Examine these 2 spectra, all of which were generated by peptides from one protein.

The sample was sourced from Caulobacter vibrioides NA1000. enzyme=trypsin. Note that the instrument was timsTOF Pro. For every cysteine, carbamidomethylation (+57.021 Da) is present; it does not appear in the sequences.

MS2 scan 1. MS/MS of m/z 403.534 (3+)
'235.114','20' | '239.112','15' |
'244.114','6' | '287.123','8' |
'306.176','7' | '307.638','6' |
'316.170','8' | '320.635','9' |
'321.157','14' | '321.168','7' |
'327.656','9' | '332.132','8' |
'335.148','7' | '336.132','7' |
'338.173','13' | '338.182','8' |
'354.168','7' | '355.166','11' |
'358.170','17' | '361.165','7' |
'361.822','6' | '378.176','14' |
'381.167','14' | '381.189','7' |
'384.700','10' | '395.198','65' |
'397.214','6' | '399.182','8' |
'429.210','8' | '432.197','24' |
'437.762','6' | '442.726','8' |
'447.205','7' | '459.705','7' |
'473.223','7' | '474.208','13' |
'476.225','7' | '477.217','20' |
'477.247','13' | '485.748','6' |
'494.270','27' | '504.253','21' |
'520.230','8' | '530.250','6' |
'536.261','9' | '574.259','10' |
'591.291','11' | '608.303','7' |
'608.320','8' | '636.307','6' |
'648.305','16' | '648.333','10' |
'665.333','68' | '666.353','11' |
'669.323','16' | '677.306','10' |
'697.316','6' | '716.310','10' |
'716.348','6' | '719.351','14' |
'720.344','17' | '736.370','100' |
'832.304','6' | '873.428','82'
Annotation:
- 338.182: y2+
- 395.198: y3+
- 494.270: y4+
- 608.320: y5+
- 665.333: y6+
- 736.370: y7+
- 873.428: y8+
- 485.748: y9++
- 239.112: b2+
- 473.223: b4+
- 358.170: b7++
- 321.157: y2-NH3+
- 378.176: y3-NH3+
- 477.247: y4-NH3+
- 591.291: y5-NH3+
- 648.305: y6-NH3+
- 719.351: y7-NH3+
- 697.316: b7-H2O+
- 399.182: b8-NH3++
- 477.217: internal PHAGN
Candidate: THPHAGNVGYR
Estimated confidence: 99%

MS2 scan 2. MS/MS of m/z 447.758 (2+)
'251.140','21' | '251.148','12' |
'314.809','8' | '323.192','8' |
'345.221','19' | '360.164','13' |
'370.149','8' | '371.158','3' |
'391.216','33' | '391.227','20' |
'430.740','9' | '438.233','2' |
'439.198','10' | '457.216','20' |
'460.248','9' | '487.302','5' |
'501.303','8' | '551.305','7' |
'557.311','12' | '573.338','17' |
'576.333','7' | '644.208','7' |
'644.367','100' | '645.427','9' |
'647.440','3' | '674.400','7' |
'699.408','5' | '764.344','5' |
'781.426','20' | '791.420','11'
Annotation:
- 345.221: y3+
- 460.248: y4+
- 644.367: y6+
- 781.426: y7+
- 391.216: y7++
- 251.148: b2+
Candidate: LHALN(+0.98)GLR
Estimated confidence: 99%

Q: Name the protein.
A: Carboxypeptidase G2 (CCNA_01677, A0A0H3C8N3).

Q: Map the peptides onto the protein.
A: THPHAGNVGYR (148-158), LHALNGLR (240-247).

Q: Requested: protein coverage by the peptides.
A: The protein has 414 residues and they cover 19 of them (5%).